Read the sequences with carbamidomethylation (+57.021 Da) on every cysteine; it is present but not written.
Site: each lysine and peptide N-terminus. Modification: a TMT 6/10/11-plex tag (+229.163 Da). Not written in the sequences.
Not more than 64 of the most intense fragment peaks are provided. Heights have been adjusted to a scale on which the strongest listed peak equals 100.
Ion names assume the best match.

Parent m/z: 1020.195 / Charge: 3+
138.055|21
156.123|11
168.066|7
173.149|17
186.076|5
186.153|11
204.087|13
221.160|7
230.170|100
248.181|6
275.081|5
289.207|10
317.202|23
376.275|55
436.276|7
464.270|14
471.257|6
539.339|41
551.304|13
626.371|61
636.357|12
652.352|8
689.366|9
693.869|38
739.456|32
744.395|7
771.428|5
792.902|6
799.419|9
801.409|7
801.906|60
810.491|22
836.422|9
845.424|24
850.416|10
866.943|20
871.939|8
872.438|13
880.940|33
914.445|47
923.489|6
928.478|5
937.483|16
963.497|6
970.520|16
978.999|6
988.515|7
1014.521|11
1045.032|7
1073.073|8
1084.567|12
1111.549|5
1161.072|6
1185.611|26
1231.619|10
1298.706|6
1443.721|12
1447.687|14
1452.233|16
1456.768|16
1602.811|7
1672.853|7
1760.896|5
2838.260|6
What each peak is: 376.275 is y1, 539.339 is y2, 626.371 is y3, 739.456 is y4, 810.491 is y5, 970.520 is y6, 1084.567 is y7, 1185.611 is y8, 1298.706 is y9, 1456.768 is y11, 1672.853 is y13, 1073.073 is y15 2+, 317.202 is b1, 464.270 is b2, 551.304 is b3, 652.352 is b4, 799.419 is b5, 914.445 is b6, 636.357 is b7 2+, 693.869 is b8 2+, 744.395 is b9 2+, 1602.811 is b10, 801.906 is b10 2+, 845.424 is b11 2+, 880.940 is b12 2+, 937.483 is b13 2+, 1045.032 is b15 2+, 792.902 is b10-H2O 2+, 836.422 is b11-H2O 2+, 871.939 is b12-H2O 2+, 872.438 is b12-NH3 2+, 928.478 is b13-H2O 2+, 978.999 is b14-H2O 2+, 289.207 is a1, 436.276 is a2, 771.428 is a5, 1014.521 is prec-NH3 3+, 275.081 is int NC, 689.366 is int DKDT, 230.170 is intact tag
Peptide candidates:
1. SFSTFDKDTDSAITNCALSYK | 99%
PTMs: only the fixed ones
Elemental formula: C126[13C]12H215N28[15N]3O44S
Theoretical neutral mass: 3057.5574 Da
Cleavages seen: 20 of 20
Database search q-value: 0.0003
Protein match: Tenascin (TNC, P24821)
Position in protein: 2121-2141
Taxon: Homo sapiens

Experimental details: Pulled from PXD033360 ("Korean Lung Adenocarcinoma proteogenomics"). In terms of species, the sample is from Homo sapiens. Recorded for this sample: material: lung tissue; clinical group: never-smoker lung adenocarcinoma without EGFR or ALK alteration; extract: tryptic peptides, high-pH reversed-phase fraction, global proteome; fraction: 5. The digestion used trypsin. Spectra were recorded on Q Exactive using HCD fragmentation.